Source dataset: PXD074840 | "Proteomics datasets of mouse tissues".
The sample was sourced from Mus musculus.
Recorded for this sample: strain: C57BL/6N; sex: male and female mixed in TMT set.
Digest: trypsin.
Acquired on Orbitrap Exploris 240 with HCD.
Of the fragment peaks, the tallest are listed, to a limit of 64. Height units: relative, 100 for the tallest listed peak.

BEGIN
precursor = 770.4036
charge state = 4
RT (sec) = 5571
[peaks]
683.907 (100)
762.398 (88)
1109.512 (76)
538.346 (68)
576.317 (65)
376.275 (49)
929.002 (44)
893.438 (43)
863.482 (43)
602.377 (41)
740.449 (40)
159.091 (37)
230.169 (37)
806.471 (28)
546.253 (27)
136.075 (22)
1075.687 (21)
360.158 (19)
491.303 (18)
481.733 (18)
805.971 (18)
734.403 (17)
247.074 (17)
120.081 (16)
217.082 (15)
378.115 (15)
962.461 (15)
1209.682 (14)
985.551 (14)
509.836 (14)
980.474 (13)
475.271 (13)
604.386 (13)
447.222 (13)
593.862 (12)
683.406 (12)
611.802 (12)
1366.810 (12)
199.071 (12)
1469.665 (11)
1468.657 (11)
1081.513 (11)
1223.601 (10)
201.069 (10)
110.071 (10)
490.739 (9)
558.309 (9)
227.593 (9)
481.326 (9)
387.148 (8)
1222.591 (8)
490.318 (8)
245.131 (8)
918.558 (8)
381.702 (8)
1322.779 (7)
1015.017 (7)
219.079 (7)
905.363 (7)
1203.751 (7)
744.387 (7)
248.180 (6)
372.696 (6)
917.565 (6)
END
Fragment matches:
376.275: y1 +K[+229.1629]
491.303: y2 +D
604.386: y3 +L
481.326: y4 2+ +K[+229.1629]
509.836: y5 2+ +G
1075.687: y6 +G
538.346: y6 2+
1203.751: y7 +Q
602.377: y7 2+
1366.810: y8 +Y
683.907: y8 2+
740.449: y9 2+ +I
805.971: y10 2+ +M
863.482: y11 2+ +D
929.002: y12 2+ +M
985.551: y13 2+ +I
475.271: b3 +[+229.1629]-SGT
576.317: b4 +T
762.398: b5 +W
893.438: b6 +M
980.474: b7 +S
1109.512: b8 +E
1222.591: b9 +I
1468.657: b11 +MD
593.862: y7-NH3 2+
558.309: b4-H2O
744.387: b5-H2O
962.461: b7-H2O
734.403: a5
1081.513: a8
199.071: internal SE-H2O
201.069: internal MS-H2O
217.082: internal SE
219.079: internal MS
245.131: internal IM
247.074: internal MD
360.158: internal IMD
378.115: internal MDM
136.075: immonium Y
159.091: immonium W
230.169: cleaved tag
806.471: y10 2+ isotope
1223.601: b9 isotope
1469.665: b11 isotope
Best hit: [+229.1629]-SGTTWMSEIMDMIYQGGK[+229.1629]LDK[+229.1629]
Match confidence: confident
Not ruled out: none
Calculated mass: 3077.5844 Da | Intensity explained: 84% | Cleavages seen: 18 of 20 | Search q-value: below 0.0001 | Protein match: Sulfotransferase (Sult1a1, E9QNL5) | Position in protein: 52-72 | Species: Mus musculus